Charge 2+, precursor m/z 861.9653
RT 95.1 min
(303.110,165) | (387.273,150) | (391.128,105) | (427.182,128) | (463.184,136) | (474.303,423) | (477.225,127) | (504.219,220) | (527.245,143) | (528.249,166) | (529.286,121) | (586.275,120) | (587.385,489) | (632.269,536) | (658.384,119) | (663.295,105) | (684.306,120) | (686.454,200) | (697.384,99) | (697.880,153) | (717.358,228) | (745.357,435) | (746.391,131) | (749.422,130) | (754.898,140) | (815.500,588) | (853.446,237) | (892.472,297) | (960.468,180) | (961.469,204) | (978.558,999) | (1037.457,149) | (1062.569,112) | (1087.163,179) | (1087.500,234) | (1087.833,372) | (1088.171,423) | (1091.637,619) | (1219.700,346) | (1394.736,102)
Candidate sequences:
  LTDC[+71.0371]QIYEVLSVIR 99%
Mods: propionamide on C4 | Elemental formula: C76H127N19O24S | Calculated monoisotopic mass: 1721.9022 Da | Precursor error: +8.0 ppm | Explained intensity: 65% | Bonds covered: 10 of 13 | Protein: Dihydropyrimidinase-related protein 2 (DPYSL2, Q16555) | Precursor neutral mass: 1721.916 Da | Termini: one end was not made by the enzyme | Residues the ladder does not order: L1-T2, V12-R14
Interpreted peaks: {"int C[+71.0371]Q": 303.110, "y3": 387.273, "int TDC[+71.0371]": 391.128, "y4": 474.303, "b4": 504.219, "y5": 587.385, "b5": 632.269, "y6": 686.454, "y11++": 697.384, "y11++ 13C": 697.880, "a6": 717.358, "b6": 745.357, "y12-NH3++": 746.391, "y12++": 754.898, "y7": 815.500, "parent-NH3++": 853.446, "y8": 978.558, "b8": 1037.457, "y9": 1091.637, "y10": 1219.700}

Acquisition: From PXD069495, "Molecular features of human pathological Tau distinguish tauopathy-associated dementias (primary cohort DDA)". The sample was taken from Homo sapiens. Recorded for this sample: material: cerebral cortex; clinical group: chronic traumatic encephalopathy; extract: sarkosyl-insoluble fraction. The peptides result from digestion with trypsin. The peptides were measured on timsTOF Pro.